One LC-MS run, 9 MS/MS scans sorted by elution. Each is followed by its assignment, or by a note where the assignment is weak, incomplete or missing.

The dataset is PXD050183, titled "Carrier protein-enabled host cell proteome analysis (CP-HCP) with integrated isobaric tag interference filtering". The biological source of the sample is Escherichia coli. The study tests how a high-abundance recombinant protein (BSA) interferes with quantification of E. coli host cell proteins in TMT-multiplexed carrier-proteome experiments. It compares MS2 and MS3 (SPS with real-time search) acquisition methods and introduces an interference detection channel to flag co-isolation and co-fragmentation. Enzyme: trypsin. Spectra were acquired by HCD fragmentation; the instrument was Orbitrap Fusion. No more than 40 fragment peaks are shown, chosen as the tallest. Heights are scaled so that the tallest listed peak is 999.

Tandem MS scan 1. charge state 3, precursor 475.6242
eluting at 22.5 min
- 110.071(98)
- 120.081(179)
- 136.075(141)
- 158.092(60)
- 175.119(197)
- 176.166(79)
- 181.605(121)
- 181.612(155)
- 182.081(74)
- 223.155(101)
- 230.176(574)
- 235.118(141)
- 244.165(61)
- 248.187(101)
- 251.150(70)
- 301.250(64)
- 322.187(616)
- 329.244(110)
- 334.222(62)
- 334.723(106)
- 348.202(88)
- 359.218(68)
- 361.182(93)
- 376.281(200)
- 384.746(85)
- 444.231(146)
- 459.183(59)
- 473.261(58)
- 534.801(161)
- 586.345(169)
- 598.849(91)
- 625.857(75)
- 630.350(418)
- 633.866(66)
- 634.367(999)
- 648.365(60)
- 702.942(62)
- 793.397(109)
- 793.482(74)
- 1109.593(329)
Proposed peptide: not identified

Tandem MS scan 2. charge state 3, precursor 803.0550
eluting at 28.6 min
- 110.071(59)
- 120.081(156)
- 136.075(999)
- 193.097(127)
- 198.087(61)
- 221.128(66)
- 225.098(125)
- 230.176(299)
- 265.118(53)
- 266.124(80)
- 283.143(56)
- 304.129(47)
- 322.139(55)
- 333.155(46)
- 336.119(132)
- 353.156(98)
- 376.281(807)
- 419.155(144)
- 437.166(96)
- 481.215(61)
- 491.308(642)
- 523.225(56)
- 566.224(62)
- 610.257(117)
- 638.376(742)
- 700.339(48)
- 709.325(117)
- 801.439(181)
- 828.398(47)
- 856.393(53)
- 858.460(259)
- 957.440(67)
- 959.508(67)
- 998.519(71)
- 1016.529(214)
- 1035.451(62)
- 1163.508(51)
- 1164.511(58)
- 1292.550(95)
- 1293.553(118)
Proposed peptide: unassigned

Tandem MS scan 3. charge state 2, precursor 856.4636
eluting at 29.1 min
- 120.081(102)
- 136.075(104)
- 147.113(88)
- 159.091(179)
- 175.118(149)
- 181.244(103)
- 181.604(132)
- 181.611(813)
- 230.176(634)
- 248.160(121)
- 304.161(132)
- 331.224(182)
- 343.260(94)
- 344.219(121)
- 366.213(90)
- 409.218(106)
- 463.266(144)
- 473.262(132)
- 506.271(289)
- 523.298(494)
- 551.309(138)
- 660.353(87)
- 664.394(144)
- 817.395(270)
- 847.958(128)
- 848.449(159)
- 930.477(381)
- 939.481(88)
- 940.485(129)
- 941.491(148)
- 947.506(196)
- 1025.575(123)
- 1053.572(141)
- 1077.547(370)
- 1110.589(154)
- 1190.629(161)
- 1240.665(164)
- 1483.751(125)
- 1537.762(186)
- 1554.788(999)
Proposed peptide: no peptide assigned

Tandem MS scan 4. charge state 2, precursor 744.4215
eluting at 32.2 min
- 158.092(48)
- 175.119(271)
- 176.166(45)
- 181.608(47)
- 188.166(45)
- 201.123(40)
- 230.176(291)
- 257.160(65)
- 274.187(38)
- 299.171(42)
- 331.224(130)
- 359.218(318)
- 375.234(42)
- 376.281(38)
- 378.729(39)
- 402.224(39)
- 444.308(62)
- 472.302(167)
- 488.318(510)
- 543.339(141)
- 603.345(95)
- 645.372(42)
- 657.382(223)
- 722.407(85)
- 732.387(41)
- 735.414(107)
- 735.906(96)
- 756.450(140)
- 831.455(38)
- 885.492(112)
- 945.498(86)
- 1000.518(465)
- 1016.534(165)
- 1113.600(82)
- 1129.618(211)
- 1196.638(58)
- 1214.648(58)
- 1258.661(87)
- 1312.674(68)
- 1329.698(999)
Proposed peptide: unknown

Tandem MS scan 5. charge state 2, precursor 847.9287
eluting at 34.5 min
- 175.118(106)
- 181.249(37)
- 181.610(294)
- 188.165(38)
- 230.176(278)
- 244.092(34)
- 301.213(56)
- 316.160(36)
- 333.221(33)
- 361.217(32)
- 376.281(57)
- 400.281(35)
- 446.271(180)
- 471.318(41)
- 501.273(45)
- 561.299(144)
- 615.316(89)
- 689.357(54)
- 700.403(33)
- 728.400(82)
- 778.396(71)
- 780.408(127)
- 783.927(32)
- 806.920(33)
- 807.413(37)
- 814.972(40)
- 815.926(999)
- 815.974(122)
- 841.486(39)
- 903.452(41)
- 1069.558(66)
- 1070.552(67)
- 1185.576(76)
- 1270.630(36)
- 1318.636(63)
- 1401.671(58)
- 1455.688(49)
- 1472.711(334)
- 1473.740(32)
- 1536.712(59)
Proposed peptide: [TMT6plex]-M[Oxidation]GMNIINDDITGR
Estimated probability: 0.80
Competing matches: [TMT6plex]-MGM[Oxidation]NIINDDITGR (confidence 0.10)
Matched peaks, taking the likeliest candidate:
175.118: y1
446.271: y4
561.299: y5
903.452: y8
1318.636: y12
316.160: y3-NH3
1070.552: b8-CH4SO
1185.576: b9-CH4SO
815.926: p-CH4SO(2+)

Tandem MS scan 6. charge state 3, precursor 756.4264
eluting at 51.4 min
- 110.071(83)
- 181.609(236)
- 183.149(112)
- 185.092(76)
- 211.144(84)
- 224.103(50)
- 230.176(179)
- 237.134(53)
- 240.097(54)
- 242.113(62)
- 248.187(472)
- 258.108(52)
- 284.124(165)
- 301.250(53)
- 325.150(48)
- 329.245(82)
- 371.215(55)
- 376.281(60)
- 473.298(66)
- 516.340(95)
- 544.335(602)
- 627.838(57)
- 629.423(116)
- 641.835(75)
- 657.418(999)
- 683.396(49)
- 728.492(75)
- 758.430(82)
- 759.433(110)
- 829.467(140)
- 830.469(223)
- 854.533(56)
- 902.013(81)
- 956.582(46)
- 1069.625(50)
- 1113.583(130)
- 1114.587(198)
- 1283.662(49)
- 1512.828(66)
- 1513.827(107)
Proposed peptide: unknown

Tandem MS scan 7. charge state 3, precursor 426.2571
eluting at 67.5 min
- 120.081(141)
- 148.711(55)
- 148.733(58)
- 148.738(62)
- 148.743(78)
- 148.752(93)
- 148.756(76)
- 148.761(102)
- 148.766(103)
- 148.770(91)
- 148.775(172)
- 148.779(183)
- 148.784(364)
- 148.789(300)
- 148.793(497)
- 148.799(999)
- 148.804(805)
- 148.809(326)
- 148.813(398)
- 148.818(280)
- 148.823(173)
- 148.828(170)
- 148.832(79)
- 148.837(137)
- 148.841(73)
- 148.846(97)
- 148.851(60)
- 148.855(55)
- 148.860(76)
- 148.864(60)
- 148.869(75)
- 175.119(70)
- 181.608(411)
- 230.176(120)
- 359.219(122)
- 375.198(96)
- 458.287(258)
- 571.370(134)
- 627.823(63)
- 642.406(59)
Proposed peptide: [TMT6plex]-EVIAFLAER
Estimated probability: 0.55
Matched peaks:
175.119: y1
375.198: y3
359.219: b1
458.287: b2
571.370: b3
642.406: b4
120.081: immonium F

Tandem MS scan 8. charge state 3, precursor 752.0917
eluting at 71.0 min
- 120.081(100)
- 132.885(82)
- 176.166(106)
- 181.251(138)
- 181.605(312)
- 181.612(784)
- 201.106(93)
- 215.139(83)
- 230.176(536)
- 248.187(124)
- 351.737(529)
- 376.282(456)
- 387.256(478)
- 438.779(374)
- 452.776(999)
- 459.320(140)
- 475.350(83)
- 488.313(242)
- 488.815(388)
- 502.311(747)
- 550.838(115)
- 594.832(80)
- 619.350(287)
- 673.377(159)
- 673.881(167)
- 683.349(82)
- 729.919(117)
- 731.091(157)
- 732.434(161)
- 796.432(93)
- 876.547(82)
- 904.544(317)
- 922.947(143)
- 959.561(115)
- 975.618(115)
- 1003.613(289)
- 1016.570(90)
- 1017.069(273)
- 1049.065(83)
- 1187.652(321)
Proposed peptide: [TMT6plex]-K[TMT6plex]DAMVPMGGLLC[Carbamidomethyl]M[Oxidation]K[TMT6plex]
Estimated probability: 0.99
Matched peaks:
376.282: y1
683.349: y3
796.432: y4
351.737: b2(2+)
387.256: b3(2+)
904.544: b4
452.776: b4(2+)
1003.613: b5
502.311: b5(2+)
550.838: b6(2+)
673.377: b9(2+)
729.919: b10(2+)
459.320: y2-CH4SO
619.350: y3-CH4SO
732.434: y4-CH4SO
959.561: y7-CH4SO
876.547: a4
975.618: a5
673.881: b9(2+) isotope

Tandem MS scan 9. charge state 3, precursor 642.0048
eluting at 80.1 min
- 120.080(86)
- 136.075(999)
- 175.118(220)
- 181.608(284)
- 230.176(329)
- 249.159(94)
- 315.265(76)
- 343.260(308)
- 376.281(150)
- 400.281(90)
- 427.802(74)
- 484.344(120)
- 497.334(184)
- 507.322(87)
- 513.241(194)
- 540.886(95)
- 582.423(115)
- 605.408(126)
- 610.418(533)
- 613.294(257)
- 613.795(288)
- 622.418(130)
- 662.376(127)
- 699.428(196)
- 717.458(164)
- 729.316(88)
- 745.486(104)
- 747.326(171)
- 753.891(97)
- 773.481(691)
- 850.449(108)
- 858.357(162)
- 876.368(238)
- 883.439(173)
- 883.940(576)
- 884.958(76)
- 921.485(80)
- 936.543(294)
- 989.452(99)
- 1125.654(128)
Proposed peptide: not identified